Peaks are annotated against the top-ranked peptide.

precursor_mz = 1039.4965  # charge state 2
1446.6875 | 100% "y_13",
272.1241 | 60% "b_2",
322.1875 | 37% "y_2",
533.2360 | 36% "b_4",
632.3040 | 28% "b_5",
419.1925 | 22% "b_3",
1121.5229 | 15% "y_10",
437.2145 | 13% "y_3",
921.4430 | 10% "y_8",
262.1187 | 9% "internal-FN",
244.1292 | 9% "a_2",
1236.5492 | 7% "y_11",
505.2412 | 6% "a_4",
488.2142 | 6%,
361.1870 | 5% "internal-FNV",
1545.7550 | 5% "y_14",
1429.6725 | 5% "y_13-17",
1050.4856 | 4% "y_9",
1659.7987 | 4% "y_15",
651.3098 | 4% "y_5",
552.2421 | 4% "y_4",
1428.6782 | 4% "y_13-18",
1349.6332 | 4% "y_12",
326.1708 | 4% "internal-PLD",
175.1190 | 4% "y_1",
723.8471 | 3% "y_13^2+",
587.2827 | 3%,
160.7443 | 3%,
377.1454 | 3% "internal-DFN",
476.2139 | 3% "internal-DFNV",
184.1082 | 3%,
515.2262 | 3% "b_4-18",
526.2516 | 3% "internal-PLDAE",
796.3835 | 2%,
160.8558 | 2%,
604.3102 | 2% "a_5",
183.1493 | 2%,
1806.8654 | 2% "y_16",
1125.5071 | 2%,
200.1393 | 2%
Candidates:
- [+57.0215]-VDFNVPLDAEGNVVDDFR (70%)
Measured neutral mass: 2076.978 Da

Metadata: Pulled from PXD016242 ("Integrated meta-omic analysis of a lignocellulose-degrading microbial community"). The protein sample was treated with trypsin for digestion. Spectra were acquired by HCD fragmentation; the instrument was Q Exactive.